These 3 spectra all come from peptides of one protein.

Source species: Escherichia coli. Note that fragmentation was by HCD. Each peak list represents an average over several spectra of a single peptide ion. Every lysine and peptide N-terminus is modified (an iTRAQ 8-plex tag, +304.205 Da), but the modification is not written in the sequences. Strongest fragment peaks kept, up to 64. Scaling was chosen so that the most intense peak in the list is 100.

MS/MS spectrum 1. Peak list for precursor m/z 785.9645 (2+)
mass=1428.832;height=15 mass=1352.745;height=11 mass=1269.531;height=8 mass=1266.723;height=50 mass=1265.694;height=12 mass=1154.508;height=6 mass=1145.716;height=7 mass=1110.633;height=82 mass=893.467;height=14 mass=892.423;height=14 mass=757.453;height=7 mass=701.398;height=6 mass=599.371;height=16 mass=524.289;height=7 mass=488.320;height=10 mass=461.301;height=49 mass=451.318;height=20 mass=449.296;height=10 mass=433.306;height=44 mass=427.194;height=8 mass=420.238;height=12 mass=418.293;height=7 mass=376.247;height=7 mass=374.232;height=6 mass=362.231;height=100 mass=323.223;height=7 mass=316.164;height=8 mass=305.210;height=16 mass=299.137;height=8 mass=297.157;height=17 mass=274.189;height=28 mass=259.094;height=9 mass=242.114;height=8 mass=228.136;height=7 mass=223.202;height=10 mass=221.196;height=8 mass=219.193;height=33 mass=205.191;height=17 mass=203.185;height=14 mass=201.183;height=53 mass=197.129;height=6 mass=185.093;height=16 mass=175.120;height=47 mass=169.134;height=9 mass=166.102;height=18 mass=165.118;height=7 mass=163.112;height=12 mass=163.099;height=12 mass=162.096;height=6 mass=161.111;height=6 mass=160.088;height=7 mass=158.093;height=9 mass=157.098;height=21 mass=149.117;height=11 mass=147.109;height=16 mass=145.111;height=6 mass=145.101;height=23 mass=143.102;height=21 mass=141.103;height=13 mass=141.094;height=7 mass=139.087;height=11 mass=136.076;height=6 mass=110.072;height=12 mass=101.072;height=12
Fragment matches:
101.072	Imm-Q
158.093	y1-17
175.120	y1
274.189	y2
297.157	int PAQ
305.210	cleaved tag
362.231	b1
433.306	a2
461.301	b2
524.289	int PAQIN
701.398	y6
757.453	b5
1110.633	y10
Interpretation: GVPAQINIAEVR
P(correct): 0.99

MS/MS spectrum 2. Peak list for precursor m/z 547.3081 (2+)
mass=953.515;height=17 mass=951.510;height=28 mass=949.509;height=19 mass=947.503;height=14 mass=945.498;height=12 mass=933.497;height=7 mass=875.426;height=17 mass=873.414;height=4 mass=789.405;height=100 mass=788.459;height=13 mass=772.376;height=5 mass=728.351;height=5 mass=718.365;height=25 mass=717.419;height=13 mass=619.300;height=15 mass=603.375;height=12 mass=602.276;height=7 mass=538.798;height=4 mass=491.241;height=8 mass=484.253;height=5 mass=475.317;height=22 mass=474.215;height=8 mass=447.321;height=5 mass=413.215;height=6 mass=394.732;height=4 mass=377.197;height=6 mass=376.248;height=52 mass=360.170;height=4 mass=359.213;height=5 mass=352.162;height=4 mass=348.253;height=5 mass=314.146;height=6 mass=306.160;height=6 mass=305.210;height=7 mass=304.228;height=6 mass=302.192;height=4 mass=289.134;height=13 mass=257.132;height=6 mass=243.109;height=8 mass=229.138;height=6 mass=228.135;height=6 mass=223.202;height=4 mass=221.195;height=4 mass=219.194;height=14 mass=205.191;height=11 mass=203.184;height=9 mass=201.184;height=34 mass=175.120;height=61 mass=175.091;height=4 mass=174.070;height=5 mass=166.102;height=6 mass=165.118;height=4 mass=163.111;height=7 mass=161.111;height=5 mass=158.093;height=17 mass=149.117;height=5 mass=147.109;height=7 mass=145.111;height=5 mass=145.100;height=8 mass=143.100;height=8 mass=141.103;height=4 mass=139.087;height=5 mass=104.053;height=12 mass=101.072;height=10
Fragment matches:
101.072	Imm-Q
104.053	Imm-M
158.093	y1-17
175.120	y1
228.135	int VQ
243.109	int QN
289.134	y2-17
305.210	cleaved tag
306.160	y2
314.146	int QNA
348.253	a1
360.170	y3-17
376.248	b1
377.197	y3
413.215	int VQNA
447.321	a2
474.215	y4-17
475.317	b2
491.241	y4
538.798	prec-17^2
602.276	y5-17
603.375	b3
619.300	y5
717.419	b4
718.365	y6
788.459	b5
Interpretation: AVQNAMR
P(correct): 0.99

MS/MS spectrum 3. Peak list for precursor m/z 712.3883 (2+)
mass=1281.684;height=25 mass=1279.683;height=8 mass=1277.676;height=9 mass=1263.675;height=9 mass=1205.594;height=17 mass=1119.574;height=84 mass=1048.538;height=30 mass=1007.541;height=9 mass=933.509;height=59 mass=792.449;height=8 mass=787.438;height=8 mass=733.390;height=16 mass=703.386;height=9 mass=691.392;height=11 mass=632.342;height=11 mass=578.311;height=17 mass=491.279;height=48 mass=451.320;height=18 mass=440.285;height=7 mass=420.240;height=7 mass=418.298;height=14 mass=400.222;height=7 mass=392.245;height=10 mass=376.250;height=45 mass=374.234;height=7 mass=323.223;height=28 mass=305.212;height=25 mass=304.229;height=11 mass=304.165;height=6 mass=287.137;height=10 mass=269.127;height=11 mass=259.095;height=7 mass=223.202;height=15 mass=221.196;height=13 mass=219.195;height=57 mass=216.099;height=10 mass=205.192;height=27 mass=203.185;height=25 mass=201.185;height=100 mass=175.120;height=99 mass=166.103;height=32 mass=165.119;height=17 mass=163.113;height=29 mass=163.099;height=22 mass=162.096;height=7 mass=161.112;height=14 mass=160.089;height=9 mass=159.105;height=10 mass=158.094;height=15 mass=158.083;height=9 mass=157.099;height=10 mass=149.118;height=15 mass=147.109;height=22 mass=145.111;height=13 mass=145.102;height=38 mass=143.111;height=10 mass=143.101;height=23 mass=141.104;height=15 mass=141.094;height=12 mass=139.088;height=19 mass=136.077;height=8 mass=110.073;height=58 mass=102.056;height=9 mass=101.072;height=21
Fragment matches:
101.072	Imm-Q
102.056	Imm-E
158.094	y1-17
175.120	y1
287.137	y2-17
304.165	y2
305.212	cleaved tag
376.250	b1
400.222	y3-17
491.279	b2
578.311	b3
632.342	y5
691.392	b4
703.386	prec-18^2
733.390	y6
792.449	b5
933.509	y8
1007.541	b7
1048.538	y9
Interpretation: ADSITSQLER
P(correct): 0.99

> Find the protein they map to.
Small ribosomal subunit protein uS3 (rpsC, P0A7V3).

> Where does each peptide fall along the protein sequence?
GVPAQINIAEVR (96-107), ADSITSQLER (117-126), AVQNAMR (137-143).

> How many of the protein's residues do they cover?
They cover 29 of 233 residues (12%).